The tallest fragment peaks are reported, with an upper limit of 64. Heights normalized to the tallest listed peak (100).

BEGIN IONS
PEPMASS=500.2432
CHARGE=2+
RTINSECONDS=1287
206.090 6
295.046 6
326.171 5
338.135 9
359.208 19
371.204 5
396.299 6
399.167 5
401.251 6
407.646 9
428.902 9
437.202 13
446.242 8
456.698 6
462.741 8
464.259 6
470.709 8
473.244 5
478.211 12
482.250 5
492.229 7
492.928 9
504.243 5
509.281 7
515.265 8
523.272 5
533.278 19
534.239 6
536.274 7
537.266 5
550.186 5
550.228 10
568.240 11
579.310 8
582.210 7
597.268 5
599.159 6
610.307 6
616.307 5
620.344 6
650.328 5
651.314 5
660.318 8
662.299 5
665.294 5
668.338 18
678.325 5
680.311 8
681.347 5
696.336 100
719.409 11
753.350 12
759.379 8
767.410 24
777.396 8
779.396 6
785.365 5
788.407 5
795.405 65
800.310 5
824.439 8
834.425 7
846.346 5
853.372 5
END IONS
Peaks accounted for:
b(3)+	359.21
b(4)+	446.24
b(5)+	533.28
b(6)+	696.34
b(7)+	795.41
y(8)-H2O+	853.37
b(5)-H2O+	515.27
b(6)-H2O+	678.33
b(7)-H2O+	777.40
a(6)+	668.34
a(7)+	767.41
int. SSY	338.14
int. VSSY	437.20
Proposed sequence: KMVSSYVGE (prob. 95%)
Modifications: none
Mass error: -2.4 ppm
Explained intensity: 47%
Bonds covered: 5 of 8
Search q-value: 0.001
Precursor neutral mass: 998.472 Da
Specificity: one end was not made by the enzyme
Residues the ladder does not order: K1-V3, G8-E9

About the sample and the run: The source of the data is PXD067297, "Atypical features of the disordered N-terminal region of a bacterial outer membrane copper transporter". Sample source (organism): Caulobacter vibrioides NA1000. Conditions of this sample: strain: NA1000; medium: PYE. Protease for the digest: trypsin. Source instrument: timsTOF Pro.